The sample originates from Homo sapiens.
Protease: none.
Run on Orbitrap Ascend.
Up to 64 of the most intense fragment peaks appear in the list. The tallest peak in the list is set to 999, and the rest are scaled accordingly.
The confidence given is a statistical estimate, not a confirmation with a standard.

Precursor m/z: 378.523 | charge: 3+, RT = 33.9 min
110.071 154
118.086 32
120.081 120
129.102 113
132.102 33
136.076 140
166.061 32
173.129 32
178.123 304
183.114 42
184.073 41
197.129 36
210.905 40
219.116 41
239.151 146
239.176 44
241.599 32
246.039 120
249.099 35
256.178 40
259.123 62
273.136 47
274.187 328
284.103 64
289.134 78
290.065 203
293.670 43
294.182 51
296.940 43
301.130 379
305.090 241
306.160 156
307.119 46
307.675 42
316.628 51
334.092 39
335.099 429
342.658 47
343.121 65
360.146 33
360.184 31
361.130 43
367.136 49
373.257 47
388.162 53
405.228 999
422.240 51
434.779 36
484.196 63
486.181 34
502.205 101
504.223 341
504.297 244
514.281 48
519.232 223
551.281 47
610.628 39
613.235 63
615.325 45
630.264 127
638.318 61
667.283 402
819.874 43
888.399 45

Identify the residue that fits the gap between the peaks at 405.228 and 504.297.
It works out to 99.069, which fits valine (V) (residue mass 99.068).

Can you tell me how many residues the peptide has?
Residue count: 9.

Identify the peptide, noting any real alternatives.
YHSNQVVRM
Match confidence: 0.99

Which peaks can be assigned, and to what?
[(110.071, "immonium H"), (136.076, "immonium Y"), (273.136, "a2+"), (289.134, "y2-NH3+"), (301.130, "b2+"), (306.160, "y2+"), (307.119, "b5-NH3++"), (388.162, "b3+"), (405.228, "y3+"), (484.196, "b4-H2O+"), (502.205, "b4+"), (504.297, "y4+"), (613.235, "b5-NH3+"), (615.325, "y5-NH3+"), (630.264, "b5+")]